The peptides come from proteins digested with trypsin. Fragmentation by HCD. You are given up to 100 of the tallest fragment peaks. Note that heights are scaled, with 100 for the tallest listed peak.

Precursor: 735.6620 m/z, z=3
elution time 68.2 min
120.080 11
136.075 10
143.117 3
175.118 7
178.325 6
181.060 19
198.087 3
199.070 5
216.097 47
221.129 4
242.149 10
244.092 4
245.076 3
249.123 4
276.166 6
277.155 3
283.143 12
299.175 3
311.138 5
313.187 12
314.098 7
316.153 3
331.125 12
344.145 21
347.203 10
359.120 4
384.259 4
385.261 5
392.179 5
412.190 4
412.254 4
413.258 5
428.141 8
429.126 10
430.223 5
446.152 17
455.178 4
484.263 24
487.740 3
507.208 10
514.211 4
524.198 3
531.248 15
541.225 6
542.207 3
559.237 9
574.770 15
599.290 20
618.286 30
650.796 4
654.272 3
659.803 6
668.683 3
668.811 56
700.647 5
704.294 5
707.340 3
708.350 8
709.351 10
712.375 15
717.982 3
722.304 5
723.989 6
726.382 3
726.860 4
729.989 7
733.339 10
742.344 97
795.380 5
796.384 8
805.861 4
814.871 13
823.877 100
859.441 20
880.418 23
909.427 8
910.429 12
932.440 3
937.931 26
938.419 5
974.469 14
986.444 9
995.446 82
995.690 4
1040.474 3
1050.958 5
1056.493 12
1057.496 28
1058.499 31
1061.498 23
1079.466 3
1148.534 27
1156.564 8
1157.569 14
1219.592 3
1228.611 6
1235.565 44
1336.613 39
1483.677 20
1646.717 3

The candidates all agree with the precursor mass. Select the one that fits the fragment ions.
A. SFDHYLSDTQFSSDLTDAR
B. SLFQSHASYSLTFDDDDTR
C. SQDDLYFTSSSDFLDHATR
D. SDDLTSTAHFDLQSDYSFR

C (SQDDLYFTSSSDFLDHATR). Looking at matched b and y ions, we get 1 for A, 2 for B, 28 for C and 1 for D.

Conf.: 0.99
Explained peaks: 120.080 is imm F | 136.075 is imm Y | 175.118 is y1 | 198.087 is b2-H2O | 199.070 is b2-NH3 | 216.097 is b2 | 221.129 is internal FT-CO | 244.092 is internal QD | 249.123 is internal FT | 276.166 is y2 | 277.155 is internal LY | 283.143 is internal YF-CO | 311.138 is internal YF | 314.098 is b3-NH3 | 331.125 is b3 | 344.145 is internal DDL | 347.203 is y3 | 359.120 is internal QDD | 392.179 is internal DLY | 412.190 is internal YFT | 428.141 is b4-H2O | 429.126 is b4-NH3 | 430.223 is y7++ | 446.152 is b4 | 484.263 is y4 | 487.740 is y8++ | 507.208 is internal DDLY | 541.225 is b5-H2O | 542.207 is b5-NH3 | 559.237 is b5 | 574.770 is y10++ | 599.290 is y5 | 618.286 is y11++ | 659.803 is y12-H2O++ | 668.811 is y12++ | 704.294 is b6-H2O | 712.375 is y6 | 722.304 is b6 | 729.989 is parent-NH3+++ | 733.339 is y13-H2O++ | 742.344 is y13++ | 814.871 is y14-H2O++ | 823.877 is y14++ | 859.441 is y7 | 880.418 is y15++ | 937.931 is y16++ | 974.469 is y8 | 986.444 is y17-H2O++ | 995.446 is y17++ | 1050.958 is y18-NH3++ | 1061.498 is y9 | 1148.534 is y10 | 1235.565 is y11 | 1336.613 is y12 | 1483.677 is y13